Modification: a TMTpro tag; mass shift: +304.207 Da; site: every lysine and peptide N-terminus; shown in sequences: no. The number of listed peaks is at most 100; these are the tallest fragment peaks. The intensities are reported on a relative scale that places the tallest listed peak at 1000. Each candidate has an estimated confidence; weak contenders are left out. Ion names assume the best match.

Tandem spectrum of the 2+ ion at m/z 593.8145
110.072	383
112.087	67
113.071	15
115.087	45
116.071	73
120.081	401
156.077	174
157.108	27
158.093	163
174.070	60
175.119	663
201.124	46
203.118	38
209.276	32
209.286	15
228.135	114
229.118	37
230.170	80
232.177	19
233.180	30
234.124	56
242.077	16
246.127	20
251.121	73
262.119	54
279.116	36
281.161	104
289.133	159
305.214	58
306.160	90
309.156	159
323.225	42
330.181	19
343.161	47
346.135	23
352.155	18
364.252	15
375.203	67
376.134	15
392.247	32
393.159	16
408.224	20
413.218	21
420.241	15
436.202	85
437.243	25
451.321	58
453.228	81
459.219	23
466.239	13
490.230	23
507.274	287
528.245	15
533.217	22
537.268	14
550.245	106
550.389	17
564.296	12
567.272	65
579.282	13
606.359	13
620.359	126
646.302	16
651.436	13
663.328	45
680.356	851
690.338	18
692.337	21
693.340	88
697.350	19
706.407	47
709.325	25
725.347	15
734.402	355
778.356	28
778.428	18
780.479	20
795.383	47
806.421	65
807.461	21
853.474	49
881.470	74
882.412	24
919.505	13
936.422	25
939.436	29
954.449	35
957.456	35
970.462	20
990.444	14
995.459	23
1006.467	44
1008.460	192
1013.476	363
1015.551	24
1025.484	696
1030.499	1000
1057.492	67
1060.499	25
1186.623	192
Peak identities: imm. R-NH3 112.087, imm. F 120.081, y1-H2O 157.108, y1-NH3 158.093, y1 175.119, y2-NH3 289.133, tag ion 305.214, y2 306.160, DLN internal 343.161, a1 364.252, LNF internal 375.203, b1 392.247, NFM internal 393.159, y3-NH3 436.202, y3 453.228, DLNF internal 490.230, b2 507.274, y4-NH3 550.245, y4 567.272, b3 620.359, y5-NH3 663.328, y5 680.356, a4 706.407, b4 734.402, y6-NH3 778.356, y6 795.383, a5 853.474, b5 881.470, parent 1186.623
Proposed peptide: SDLNFMR
How sure: 99%
Modified residues: only the fixed ones
Molecular formula: C45[13C]7H84N12[15N]2O15S
Precursor error: +0.6 ppm
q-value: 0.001
Source protein: Nebulin-related-anchoring protein (NRAP, Q86VF7)
Location: 1171-1177
Taxon: Homo sapiens
Precursor neutral mass: 1185.614 Da
Order taken from the database: none

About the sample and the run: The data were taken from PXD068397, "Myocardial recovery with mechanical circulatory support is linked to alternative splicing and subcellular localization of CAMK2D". The sample was prepared from Homo sapiens. enzyme=trypsin. Source instrument: Q Exactive HF-X. Note that fragments of known charge are reported as if singly charged.